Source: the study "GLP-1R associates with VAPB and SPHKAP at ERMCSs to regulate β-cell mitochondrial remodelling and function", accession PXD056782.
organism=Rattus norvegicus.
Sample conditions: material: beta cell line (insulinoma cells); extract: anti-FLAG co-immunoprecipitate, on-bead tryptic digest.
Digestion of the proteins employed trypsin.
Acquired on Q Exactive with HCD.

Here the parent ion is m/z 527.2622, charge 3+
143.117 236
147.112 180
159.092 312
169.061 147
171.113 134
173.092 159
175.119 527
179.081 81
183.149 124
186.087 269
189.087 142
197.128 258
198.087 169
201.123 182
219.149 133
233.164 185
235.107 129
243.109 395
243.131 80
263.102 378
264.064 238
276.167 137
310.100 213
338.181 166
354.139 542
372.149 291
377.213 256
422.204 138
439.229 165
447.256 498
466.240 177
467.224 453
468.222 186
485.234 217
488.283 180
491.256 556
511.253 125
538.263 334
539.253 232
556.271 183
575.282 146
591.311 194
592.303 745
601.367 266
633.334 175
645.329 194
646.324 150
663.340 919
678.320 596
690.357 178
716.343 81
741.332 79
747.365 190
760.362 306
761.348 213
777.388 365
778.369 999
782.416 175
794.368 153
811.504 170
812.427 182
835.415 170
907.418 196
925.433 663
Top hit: EGGQIAVFDATNTTR
Est. probability: 0.99
Modified residues: none | Molecular formula: C66H106N20O25 | Calculated mass: 1578.7638 Da | Explained intensity: 56% | Bond coverage: 11 of 14 | Source protein: 6-phosphofructo-2-kinase/fructose-2,6-bisphosphatase 3 (Pfkfb3, O35552) | Protein's organism: Rattus norvegicus | Observed mass: 1578.765 Da | Order not fixed by the main ion series: E1-Q4
Identified fragments: y7 (778.369) | y6 (663.340) | y5 (592.303) | y8 (925.433) | y4 (491.256) | b4-H2O (354.139) | y1 (175.119) | b5-H2O (467.224) | int GGQ (243.109) | int FD (263.102) | b6-H2O (538.263) | y7-H2O (760.362) | b4 (372.149) | int GQ (186.087) | y3 (377.213) | int AV-CO (143.117) | b5 (485.234) | y8-H2O (907.418) | y6-H2O (645.329) | b6 (556.271) | int AT (173.092) | b2-H2O (169.061) | y5-NH3 (575.282) | y2 (276.167) | int AV (171.113) | int FD-CO (235.107)